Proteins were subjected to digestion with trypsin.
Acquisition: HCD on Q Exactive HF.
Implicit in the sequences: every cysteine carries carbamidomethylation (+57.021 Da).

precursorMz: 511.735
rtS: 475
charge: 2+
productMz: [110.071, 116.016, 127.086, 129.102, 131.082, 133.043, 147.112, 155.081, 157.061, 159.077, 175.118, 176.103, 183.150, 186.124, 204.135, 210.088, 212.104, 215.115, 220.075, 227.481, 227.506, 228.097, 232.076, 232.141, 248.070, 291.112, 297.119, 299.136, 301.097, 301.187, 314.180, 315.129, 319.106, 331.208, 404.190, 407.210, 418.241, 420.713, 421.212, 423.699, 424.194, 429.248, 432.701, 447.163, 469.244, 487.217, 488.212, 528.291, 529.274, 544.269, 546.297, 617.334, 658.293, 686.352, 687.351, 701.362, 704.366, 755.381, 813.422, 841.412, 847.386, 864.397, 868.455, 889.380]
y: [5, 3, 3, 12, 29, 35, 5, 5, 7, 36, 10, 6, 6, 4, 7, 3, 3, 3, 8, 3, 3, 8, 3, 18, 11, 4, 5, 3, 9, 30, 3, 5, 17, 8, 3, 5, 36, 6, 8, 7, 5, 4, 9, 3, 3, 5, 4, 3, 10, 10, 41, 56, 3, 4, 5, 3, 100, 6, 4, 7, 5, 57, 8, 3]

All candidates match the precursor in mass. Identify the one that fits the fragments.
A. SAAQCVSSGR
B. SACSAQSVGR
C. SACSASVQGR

It's B: SACSAQSVGR. Count the b and y ions that match: 5 for A, 11 for B and 9 for C.

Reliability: firm, 99%
Marked peaks: a2+ at 131.082 | Imm-C(cam) at 133.043 | b2+ at 159.077 | y1+ at 175.118 | y2-NH3+ at 215.115 | int. CS-CO at 220.075 | int. AC at 232.076 | y2+ at 232.141 | int. CS at 248.070 | a3+ at 291.112 | b3-H2O+ at 301.097 | y3-NH3+ at 314.180 | b3+ at 319.106 | y3+ at 331.208 | y4+ at 418.241 | y8-H2O++ at 423.699 | y8++ at 432.701 | int. CSAQ at 447.163 | y5-H2O+ at 528.291 | y5-NH3+ at 529.274 | y5+ at 546.297 | y6+ at 617.334 | y7-H2O+ at 686.352 | y7+ at 704.366 | y8+ at 864.397